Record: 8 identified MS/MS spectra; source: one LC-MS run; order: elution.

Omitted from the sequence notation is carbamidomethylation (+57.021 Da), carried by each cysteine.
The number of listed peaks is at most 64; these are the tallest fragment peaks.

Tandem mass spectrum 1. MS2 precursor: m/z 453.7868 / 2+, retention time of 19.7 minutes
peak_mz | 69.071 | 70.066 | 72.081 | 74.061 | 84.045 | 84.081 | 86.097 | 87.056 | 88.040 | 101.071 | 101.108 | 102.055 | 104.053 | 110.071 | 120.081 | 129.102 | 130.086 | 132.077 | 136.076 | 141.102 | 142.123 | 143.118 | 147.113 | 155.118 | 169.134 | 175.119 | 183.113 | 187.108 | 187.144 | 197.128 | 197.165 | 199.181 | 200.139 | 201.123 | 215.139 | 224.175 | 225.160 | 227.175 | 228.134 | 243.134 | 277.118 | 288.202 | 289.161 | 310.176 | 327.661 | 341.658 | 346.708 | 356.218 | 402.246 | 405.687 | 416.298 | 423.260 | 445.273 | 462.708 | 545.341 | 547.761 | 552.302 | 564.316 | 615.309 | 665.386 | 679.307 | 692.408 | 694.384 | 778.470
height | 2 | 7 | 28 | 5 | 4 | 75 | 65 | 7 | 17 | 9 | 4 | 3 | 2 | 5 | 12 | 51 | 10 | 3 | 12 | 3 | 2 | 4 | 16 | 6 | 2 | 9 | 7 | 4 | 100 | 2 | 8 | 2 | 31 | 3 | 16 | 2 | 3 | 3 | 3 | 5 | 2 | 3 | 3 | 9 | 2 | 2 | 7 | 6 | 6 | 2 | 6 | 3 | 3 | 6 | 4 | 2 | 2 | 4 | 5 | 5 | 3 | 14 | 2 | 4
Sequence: KLIELYK
Probability: 0.99
Modified residues: none
Bond coverage: 6 of 6
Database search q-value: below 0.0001
Order not fixed by the main ion series: none
Marked peaks: E-H2O immonium = 84.045; K-NH3 immonium = 84.081; L/I immonium = 86.097; a1 = 101.108; E immonium = 102.055; y1-H2O = 129.102; y1-NH3 = 130.086; Y immonium = 136.076; y1 = 147.113; b2-H2O = 224.175; b2-NH3 = 225.160; y2 = 310.176; int LIE = 356.218; y3 = 423.260; p-NH3 2+ = 445.273; y4 = 552.302; y5 = 665.386; y6 = 778.470

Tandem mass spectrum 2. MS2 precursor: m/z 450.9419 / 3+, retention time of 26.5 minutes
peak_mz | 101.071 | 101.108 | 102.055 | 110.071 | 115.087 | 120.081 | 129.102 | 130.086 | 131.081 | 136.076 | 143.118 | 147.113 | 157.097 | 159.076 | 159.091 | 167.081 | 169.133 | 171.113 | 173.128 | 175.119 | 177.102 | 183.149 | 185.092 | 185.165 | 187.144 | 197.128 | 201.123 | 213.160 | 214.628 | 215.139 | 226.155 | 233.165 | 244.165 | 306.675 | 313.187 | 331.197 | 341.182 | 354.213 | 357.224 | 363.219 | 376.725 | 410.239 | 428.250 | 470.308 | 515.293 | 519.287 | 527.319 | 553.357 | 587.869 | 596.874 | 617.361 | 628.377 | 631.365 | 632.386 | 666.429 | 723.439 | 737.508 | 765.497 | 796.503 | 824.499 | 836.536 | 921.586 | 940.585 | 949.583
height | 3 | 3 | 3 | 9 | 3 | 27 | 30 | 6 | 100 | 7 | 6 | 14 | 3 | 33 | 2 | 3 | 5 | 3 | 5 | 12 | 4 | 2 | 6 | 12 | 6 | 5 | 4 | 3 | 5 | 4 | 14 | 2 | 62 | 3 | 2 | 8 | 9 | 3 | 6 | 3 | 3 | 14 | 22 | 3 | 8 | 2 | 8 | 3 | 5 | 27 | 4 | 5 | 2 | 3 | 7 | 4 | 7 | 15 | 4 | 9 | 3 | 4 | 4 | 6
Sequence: SASIRIPVVPSPK
Probability: 0.99
Modified residues: none
Bond coverage: 10 of 12
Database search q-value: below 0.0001
Order not fixed by the main ion series: S1-A2, I4-R5
Marked peaks: K immonium = 101.108; y1-H2O = 129.102; y1-NH3 = 130.086; a2 = 131.081; y1 = 147.113; y3-H2O 2+ = 157.097; b2 = 159.076; int PS-H2O = 167.081; int PV-CO = 169.133; int SI-CO = 173.128; int PS = 185.092; int PV = 197.128; int SI = 201.123; y4 2+ = 214.628; y2-H2O = 226.155; y2 = 244.165; y3-H2O = 313.187; y3 = 331.197; b4-H2O = 341.182; b7-H2O 2+ = 354.213; int SIR = 357.224; b7 2+ = 363.219; y4-H2O = 410.239; y4 = 428.250; int SIRI = 470.308; b5 = 515.293; y5 = 527.319; y10 2+ = 553.357; y11-H2O 2+ = 587.869; y11 2+ = 596.874; b6 = 628.377; y7 = 723.439; a8 = 796.503; b8 = 824.499

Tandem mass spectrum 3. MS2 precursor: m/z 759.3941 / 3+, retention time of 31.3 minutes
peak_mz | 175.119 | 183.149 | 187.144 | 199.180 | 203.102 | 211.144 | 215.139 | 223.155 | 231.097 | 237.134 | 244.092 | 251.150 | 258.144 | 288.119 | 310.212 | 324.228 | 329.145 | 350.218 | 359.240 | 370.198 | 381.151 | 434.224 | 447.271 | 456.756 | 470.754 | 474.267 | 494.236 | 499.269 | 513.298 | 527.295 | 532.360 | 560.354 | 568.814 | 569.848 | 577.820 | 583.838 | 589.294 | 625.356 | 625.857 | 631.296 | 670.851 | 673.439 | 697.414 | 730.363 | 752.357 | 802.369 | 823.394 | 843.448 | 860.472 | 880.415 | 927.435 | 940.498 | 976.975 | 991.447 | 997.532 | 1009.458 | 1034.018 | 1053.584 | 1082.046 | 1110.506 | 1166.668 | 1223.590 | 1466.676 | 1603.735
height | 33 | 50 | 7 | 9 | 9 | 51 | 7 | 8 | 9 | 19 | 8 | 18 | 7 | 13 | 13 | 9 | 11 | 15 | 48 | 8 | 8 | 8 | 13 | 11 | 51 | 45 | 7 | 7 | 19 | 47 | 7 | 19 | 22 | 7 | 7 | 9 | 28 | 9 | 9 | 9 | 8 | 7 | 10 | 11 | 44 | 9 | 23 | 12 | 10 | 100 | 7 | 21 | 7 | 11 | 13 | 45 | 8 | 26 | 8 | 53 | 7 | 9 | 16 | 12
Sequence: IPIVHLHGGEITEGAYDDAIR
Probability: 0.99
Modified residues: none
Bond coverage: 17 of 20
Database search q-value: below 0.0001
Order not fixed by the main ion series: G8-E10, A19-I20
Marked peaks: y1 = 175.119; a2 = 183.149; int IT-CO = 187.144; int TE-CO = 203.102; b2 = 211.144; int IT = 215.139; int HL-CO = 223.155; int TE = 231.097; int VH = 237.134; int GGE = 244.092; int HL = 251.150; int TEG = 288.119; int PIV = 310.212; b3 = 324.228; int IVH = 350.218; y3 = 359.240; int HGGE = 381.151; int PIVH = 447.271; y4 = 474.267; b10 2+ = 527.295; a5 = 532.360; b5 = 560.354; b11 2+ = 583.838; y5 = 589.294; b12-H2O 2+ = 625.356; b12-H2O 2+ isotope = 625.857; b6 = 673.439; int PIVHLH = 697.414; y6 = 752.357; y15 2+ = 802.369; y7 = 823.394; y8 = 880.415; y17 2+ = 927.435; y18 2+ = 976.975; y9-H2O = 991.447; y9 = 1009.458; b10 = 1053.584; y20 2+ = 1082.046; y10 = 1110.506; b11 = 1166.668; y11 = 1223.590; y14 = 1466.676; y15 = 1603.735

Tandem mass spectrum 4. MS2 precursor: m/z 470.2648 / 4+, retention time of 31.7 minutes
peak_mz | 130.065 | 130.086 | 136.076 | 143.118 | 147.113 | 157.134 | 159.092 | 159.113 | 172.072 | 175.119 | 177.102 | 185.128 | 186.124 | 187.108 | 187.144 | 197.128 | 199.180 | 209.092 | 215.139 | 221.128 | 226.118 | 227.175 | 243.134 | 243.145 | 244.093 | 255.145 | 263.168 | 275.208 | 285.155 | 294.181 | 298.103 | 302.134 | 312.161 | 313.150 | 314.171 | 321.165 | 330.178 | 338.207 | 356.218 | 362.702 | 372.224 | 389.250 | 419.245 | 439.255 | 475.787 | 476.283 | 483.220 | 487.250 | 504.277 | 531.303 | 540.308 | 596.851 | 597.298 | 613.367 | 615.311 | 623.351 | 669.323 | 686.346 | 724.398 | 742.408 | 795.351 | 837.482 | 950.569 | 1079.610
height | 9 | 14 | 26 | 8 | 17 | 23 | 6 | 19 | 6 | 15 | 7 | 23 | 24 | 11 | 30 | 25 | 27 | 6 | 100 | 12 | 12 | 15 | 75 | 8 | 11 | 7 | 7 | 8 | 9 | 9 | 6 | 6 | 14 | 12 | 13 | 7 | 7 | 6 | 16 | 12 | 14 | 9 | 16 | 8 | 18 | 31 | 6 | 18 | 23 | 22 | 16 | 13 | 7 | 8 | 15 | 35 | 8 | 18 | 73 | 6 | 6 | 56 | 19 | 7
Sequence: GKSVDQALEILTFSNKK
Probability: 0.99
Modified residues: none
Bond coverage: 14 of 16
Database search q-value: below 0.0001
Order not fixed by the main ion series: G1-K2, S3-V4
Marked peaks: y1-NH3 = 130.086; y1 = 147.113; int AL-CO = 157.134; int SV-CO = 159.113; int AL = 185.128; b2 = 186.124; int SV = 187.108; int LT-CO = 187.144; int LT-H2O = 197.128; int IL-CO = 199.180; int LT = 215.139; int IL = 227.175; int LE = 243.134; int NK = 243.145; int DQ = 244.093; b3-H2O = 255.145; y2 = 275.208; int SVD = 302.134; int ALE = 314.171; int SNK = 330.178; int LEI-H2O = 338.207; int LEI = 356.218; y6 2+ = 362.702; b4 = 372.224; y3 = 389.250; y7 2+ = 419.245; y8 2+ = 475.787; y4 = 476.283; b5 = 487.250; y9-H2O 2+ = 531.303; y9 2+ = 540.308; y10 2+ = 596.851; b6-H2O = 597.298; b6 = 615.311; y5 = 623.351; b7-NH3 = 669.323; b7 = 686.346; y6 = 724.398; y7 = 837.482; y8 = 950.569; y9 = 1079.610

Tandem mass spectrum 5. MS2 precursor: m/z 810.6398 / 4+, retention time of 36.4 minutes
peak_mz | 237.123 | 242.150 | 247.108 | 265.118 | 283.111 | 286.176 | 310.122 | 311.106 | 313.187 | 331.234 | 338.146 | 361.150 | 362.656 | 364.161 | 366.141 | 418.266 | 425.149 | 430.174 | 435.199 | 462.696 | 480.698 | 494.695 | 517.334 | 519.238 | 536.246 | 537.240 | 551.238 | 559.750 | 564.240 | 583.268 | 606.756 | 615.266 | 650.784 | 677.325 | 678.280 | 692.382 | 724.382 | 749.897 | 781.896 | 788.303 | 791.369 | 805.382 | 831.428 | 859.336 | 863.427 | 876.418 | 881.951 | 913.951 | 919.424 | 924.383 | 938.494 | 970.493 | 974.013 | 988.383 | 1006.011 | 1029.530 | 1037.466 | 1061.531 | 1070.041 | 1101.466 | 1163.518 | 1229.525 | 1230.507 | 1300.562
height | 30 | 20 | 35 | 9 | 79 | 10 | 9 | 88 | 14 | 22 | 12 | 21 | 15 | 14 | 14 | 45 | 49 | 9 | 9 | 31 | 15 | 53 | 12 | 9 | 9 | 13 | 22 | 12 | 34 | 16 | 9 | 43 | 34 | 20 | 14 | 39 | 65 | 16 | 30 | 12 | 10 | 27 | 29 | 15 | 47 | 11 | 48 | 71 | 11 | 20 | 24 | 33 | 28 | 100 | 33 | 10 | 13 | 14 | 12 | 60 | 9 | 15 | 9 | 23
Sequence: M(ox)YNPEHAEIQALTYDGVQDRDLM(ox)VSIAK
Probability: 0.99
Modified residues: oxidation on M1 and oxidation on M23
Bond coverage: 15 of 27
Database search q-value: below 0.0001
Order not fixed by the main ion series: M1-Y2, P4-H6, G16-M23, I26-K28
Marked peaks: int TY-CO = 237.123; int IQ = 242.150; b2-CH4SO = 247.108; int TY = 265.118; a2 = 283.111; int ALT = 286.176; b2 = 311.106; int IQA = 313.187; y3 = 331.234; int EHA = 338.146; b3-CH4SO = 361.150; int PEH = 364.161; y4 = 418.266; b3 = 425.149; b7 2+ = 430.174; int PEHA = 435.199; b8 2+ = 494.695; y5 = 517.334; b9 2+ = 551.238; int PEHAE = 564.240; b10-NH3 2+ = 606.756; b10 2+ = 615.266; b11 2+ = 650.784; int PEHAEI = 677.325; y13-CH4SO 2+ = 692.382; y13 2+ = 724.382; y14-CH4SO 2+ = 749.897; y14 2+ = 781.896; b6 = 788.303; y15-CH4SO 2+ = 831.428; b7 = 859.336; y15 2+ = 863.427; y16-CH4SO 2+ = 881.951; y16 2+ = 913.951; b8-CH4SO = 924.383; y17-CH4SO 2+ = 938.494; y17 2+ = 970.493; y18-CH4SO 2+ = 974.013; b8 = 988.383; y18 2+ = 1006.011; b9-CH4SO = 1037.466; y19-NH3 2+ = 1061.531; y19 2+ = 1070.041; b9 = 1101.466; b10 = 1229.525; b11 = 1300.562

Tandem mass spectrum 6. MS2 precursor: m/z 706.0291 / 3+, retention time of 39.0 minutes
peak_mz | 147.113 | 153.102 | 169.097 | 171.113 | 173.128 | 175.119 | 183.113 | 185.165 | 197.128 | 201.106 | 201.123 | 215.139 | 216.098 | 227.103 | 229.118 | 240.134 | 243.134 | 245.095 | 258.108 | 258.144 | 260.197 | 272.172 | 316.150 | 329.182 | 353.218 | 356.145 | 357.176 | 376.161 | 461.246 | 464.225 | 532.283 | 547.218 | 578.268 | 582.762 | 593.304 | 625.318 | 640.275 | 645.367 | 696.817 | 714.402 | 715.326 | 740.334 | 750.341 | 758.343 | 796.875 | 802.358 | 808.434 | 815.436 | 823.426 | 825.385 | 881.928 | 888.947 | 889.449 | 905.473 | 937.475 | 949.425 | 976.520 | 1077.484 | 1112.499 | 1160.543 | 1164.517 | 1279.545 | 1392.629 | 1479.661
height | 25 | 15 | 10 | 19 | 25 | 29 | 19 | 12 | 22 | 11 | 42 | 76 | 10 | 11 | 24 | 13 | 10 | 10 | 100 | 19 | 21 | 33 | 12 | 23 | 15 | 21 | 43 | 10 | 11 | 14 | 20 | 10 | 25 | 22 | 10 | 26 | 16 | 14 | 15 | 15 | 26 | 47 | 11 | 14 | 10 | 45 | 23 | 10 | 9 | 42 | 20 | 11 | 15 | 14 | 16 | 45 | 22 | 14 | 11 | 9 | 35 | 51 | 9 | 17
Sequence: EIPMEGDRLIM(ox)TPEEVIK
Probability: 0.85
Modified residues: oxidation on M11
Bond coverage: 6 of 17
Order not fixed by the main ion series: E1-I2, E5-T12, P13-V16
Marked peaks: y1 = 147.113; a2 = 215.139; b2 = 243.134; y2 = 260.197; y16 3+ = 625.318; y6 = 714.402; y14 2+ = 823.426; y15 2+ = 888.947; y15 2+ isotope = 889.449; y16-CH4SO 2+ = 905.473; y16 2+ = 937.475
Likely co-fragmented peptide: DLGNM(ox)PPNVANPAYLASQAR (3+), giving y1 = 175.119; b2 = 229.118; y4 = 461.246; y5 = 532.283; b5 = 547.218; y6 = 645.367; y7 = 808.434; y9 = 976.520

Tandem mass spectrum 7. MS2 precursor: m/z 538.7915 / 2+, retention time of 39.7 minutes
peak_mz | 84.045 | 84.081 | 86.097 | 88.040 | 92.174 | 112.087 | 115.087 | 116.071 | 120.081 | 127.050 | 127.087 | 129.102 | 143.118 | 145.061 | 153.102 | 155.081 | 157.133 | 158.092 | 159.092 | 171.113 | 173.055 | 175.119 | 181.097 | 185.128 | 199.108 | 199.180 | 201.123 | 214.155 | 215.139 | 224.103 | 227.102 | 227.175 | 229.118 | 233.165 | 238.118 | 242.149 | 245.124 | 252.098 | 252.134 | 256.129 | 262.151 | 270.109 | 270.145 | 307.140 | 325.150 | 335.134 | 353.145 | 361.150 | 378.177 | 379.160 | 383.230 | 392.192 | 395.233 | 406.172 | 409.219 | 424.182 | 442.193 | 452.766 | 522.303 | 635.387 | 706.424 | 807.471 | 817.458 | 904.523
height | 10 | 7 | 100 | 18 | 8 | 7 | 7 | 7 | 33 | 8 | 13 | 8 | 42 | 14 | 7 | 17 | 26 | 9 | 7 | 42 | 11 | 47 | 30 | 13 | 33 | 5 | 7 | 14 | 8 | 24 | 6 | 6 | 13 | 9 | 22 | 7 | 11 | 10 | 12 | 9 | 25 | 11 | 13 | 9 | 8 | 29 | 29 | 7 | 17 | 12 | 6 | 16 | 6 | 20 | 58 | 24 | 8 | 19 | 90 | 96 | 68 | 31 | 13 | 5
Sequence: DGPTALIFSR
Probability: 0.99
Modified residues: none
Bond coverage: 8 of 9
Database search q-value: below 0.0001
Order not fixed by the main ion series: D1-G2
Marked peaks: L/I immonium = 86.097; a1 = 88.040; R-NH3 immonium = 112.087; F immonium = 120.081; int GP-CO = 127.087; a2 = 145.061; int GP = 155.081; int AL-CO = 157.133; y1-NH3 = 158.092; int PT-CO = 171.113; b2 = 173.055; y1 = 175.119; int PT-H2O = 181.097; int AL = 185.128; int PT = 199.108; int LI-CO = 199.180; int LI = 227.175; int GPT-H2O = 238.118; y2-NH3 = 245.124; b3-H2O = 252.098; int PTA-H2O = 252.134; int GPT = 256.129; y2 = 262.151; b3 = 270.109; int PTA = 270.145; b4-H2O = 353.145; int PTAL = 383.230; y3-NH3 = 392.192; y7-H2O 2+ = 395.233; y3 = 409.219; b5-H2O = 424.182; b5 = 442.193; y8 2+ = 452.766; y4 = 522.303; y5 = 635.387; y6 = 706.424; y7 = 807.471; y8 = 904.523

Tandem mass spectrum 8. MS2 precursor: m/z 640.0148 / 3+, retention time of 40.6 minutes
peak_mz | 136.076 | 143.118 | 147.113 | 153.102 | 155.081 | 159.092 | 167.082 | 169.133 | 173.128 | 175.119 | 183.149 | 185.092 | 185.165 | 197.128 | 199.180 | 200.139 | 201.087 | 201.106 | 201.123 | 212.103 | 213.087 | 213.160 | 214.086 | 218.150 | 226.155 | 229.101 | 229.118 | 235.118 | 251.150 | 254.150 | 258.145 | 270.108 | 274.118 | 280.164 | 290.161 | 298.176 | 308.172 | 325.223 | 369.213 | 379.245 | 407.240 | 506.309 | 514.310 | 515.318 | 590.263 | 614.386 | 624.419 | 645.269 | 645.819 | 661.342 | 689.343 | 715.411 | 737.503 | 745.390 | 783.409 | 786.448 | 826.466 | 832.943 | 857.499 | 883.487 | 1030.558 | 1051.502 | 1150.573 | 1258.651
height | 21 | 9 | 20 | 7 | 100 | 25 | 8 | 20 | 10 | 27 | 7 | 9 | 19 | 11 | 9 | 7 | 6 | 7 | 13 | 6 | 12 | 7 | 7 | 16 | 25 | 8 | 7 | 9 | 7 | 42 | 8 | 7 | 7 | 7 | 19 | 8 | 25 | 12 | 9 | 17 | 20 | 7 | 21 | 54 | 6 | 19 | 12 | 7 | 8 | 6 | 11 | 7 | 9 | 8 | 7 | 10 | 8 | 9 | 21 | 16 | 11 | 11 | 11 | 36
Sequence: GPVVGLHPMFGPDVPSLAK
Probability: 0.99
Modified residues: none
Bond coverage: 11 of 18
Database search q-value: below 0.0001
Order not fixed by the main ion series: G1-P2, G5-H7, P8-M9, P12-D13, P15-L17
Marked peaks: y1 = 147.113; b2 = 155.081; int PS-H2O = 167.082; int PV-CO = 169.133; int PS = 185.092; int PV = 197.128; y2-H2O = 200.139; int PM-CO = 201.106; y2-NH3 = 201.123; int PD = 213.087; y2 = 218.150; a3 = 226.155; int PM = 229.101; int HP = 235.118; int LH = 251.150; b3 = 254.150; int GPD = 270.108; int PSL-H2O = 280.164; int PSL = 298.176; int GLH = 308.172; int PSLA = 369.213; int VGLH = 407.240; y5 = 515.318; y6 = 614.386; int PMFGPD = 645.269; y15 2+ = 783.409; y8 = 826.466; y16 2+ = 832.943; y9 = 883.487; y10 = 1030.558; y12 = 1258.651

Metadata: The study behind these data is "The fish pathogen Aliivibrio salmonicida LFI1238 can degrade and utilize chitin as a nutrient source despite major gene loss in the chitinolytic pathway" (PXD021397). Material from Aliivibrio salmonicida LFI1238 was analysed. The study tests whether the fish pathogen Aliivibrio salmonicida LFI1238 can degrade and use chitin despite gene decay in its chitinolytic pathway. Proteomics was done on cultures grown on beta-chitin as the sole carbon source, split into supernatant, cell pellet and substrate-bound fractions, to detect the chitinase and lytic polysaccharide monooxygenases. The sample: strain: LFI1238; medium: minimal medium with 1% beta-chitin as sole carbon source; time: mid-exponential phase. Digestion: trypsin. Data were collected with HCD fragmentation on Q Exactive.